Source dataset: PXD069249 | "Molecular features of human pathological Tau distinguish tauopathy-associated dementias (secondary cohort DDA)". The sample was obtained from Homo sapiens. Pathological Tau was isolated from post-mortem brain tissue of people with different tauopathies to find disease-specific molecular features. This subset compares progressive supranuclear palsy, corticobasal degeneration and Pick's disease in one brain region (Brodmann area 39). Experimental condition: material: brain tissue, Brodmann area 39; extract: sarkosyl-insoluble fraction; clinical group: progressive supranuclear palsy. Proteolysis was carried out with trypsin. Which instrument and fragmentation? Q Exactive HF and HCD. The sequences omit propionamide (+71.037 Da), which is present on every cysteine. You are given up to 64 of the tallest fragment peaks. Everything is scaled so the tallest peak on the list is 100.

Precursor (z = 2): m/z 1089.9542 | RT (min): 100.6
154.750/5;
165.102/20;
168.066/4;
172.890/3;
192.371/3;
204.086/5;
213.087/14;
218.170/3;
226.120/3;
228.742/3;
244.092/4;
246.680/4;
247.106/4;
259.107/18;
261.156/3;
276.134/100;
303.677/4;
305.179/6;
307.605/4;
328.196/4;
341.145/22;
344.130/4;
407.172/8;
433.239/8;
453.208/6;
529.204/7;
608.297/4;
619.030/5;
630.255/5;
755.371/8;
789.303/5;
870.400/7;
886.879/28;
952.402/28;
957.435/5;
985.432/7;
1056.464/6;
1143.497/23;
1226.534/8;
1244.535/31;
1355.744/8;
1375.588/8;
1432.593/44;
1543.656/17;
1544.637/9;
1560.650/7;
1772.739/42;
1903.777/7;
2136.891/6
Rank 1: not identified
Neutral mass: 2177.894 Da